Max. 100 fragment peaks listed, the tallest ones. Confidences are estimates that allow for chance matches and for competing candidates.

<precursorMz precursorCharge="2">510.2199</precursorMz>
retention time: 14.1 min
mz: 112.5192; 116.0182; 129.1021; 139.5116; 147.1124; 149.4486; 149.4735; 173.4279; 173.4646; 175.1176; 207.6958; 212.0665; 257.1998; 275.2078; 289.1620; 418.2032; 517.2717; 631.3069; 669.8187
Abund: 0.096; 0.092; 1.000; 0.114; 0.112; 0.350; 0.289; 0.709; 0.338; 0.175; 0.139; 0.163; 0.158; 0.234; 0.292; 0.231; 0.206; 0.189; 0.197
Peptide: NNC[+57.0215]NVENR
Match confidence: firm, 99%
Chemical formula: C37H62N16O16S | Calculated mass: 1018.4250 Da | Precursor error: +0.2 ppm | Share of listed intensity explained: 25% | Bonds covered: 5 of 7 | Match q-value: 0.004 | Organism: Fusobacterium nucleatum | Observed mass: 1018.425 Da | Order taken from the database: N1-C3
Fragment assignments:
175.1176  y1
212.0665  b2-NH3
289.1620  y2
418.2032  y3
517.2717  y4
631.3069  y5

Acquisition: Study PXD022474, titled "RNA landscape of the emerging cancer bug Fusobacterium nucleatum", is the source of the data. Sample organism: Fusobacterium nucleatum subsp. nucleatum ATCC 23726. The sample: strain: ATCC 23726. Protease: trypsin. Measured on Orbitrap Fusion (HCD).